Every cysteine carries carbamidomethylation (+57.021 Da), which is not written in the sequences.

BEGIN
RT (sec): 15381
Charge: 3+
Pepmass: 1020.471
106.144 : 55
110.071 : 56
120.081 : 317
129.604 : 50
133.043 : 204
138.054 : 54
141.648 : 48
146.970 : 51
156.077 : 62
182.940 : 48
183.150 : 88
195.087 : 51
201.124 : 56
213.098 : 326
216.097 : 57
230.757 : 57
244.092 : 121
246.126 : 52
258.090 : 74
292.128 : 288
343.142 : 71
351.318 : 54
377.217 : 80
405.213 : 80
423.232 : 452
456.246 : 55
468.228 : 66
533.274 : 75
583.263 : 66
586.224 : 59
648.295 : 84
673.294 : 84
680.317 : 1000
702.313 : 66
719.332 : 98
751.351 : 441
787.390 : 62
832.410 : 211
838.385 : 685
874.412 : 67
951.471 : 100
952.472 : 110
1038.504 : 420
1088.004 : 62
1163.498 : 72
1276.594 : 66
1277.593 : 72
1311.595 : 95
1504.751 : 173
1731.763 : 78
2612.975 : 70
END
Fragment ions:
110.071,imm H
120.081,imm F
133.043,imm C(cam)
156.077,y1
195.087,y2-H2O
201.124,int. LS
213.098,y2
216.097,int. QD-CO
244.092,int. QD
258.090,int. PC
292.128,b3
377.217,a4
405.213,b4
423.232,y4
468.228,int. PCPI
533.274,b5
583.263,y5
648.295,b6
680.317,y6
702.313,b7-NH3
719.332,b7
751.351,y7
832.410,b8
838.385,y8
951.471,y9
952.472,y9 iso1
1038.504,y10
1163.498,b11
1276.594,b12
1277.593,b12 iso1
1311.595,y12
1731.763,b16-NH3
Leading candidate: SGFIQDALGNCIDIN[Deamidated]ECLSISAPCPIGH
Estimated confidence: 0.55
Other contenders: SGFIQDALGNCIDINECLSISAPCPIGH at M+1 0.40
A deamidated peptide is hard to tell from a heavier isotope of the unmodified one.

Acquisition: Organism(s): Homo sapiens. The sample: fraction: 01. Peptide fragmentation: HCD.